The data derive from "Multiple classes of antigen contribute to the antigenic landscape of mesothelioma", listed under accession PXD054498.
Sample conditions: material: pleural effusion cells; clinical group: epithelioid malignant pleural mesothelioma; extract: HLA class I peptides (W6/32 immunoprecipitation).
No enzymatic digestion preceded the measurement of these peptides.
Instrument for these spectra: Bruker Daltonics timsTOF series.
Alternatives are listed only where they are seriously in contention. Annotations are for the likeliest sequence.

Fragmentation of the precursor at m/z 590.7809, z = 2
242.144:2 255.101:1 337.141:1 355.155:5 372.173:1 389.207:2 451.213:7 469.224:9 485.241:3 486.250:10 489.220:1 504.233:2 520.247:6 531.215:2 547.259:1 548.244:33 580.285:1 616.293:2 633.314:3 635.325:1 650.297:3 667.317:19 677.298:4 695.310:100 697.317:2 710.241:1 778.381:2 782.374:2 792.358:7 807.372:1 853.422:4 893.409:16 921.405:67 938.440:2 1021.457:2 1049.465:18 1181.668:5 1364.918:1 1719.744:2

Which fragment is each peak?
389.207 y3 +EQL
486.250 y4 +P
633.314 y5 +F
548.244 b4
695.310 b5 +F
792.358 b6 +P
921.405 b7 +E
1049.465 b8 +Q
242.144 y2-H2O
372.173 y3-NH3
469.224 y4-NH3
616.293 y5-NH3
255.101 b2-NH3
531.215 b4-NH3
677.298 b5-H2O
520.247 a4
667.317 a5
893.409 a7
1021.457 a8
355.155 int PEQ
580.285 int RFEF

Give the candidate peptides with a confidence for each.
DRFEFPEQL
Certainty: secure

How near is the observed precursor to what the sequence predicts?
Taking 590.7853 as the calculated m/z, the error equals -7.4 ppm.

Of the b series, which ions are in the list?
b4, b5, b6, b7 and b8.